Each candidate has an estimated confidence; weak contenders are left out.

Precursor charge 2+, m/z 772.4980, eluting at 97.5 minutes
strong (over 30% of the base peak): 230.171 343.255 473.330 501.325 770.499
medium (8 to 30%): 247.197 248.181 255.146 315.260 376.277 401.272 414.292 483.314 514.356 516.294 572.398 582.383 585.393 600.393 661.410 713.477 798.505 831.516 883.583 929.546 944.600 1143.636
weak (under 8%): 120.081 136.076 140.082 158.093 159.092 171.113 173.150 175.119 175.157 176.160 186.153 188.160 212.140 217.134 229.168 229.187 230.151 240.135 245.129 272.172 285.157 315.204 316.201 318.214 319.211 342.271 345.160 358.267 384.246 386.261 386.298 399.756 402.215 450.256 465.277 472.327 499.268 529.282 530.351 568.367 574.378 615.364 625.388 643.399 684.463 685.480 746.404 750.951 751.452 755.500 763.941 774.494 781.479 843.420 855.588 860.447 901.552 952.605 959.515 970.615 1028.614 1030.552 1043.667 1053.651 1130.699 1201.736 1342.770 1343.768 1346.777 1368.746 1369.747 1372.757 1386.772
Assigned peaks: 376.28 y1 +K(tmt); 473.33 y2 +P; 574.38 y3 +T; 661.41 y4 +S; 774.49 y5 +I; 831.52 y6 +G; 944.60 y7 +L; 1043.67 y8 +V; 1130.70 y9 +S; 1201.74 y10 +A; 343.26 b1 +(tmt)-I; 414.29 b2 +A; 501.33 b3 +S; 600.39 b4 +V; 713.48 b5 +L; 770.50 b6 +G; 883.58 b7 +I; 970.62 b8 +S; 358.27 y1-H2O; 643.40 y4-H2O; 483.31 b3-H2O; 582.38 b4-H2O; 952.61 b8-H2O; 1053.65 b9-H2O; 315.26 a1; 386.30 a2; 572.40 a4; 685.48 a5; 855.59 a7; 171.11 internal LG; 230.17 tag ion
Best candidate: (tmt)-IASVLGISTPK(tmt) (confident, 99%)
Explained intensity: 60%; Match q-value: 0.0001; Precursor neutral mass: 1542.981 Da

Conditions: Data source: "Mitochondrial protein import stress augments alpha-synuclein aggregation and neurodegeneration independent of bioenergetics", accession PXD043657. Sample: Mus musculus. Experimental condition: material: spinal cord, Triton X-100 insoluble fraction; extract: 0.5% Triton X-100 insoluble fraction. Digest: trypsin. The mass spectrometer was Orbitrap Fusion Lumos.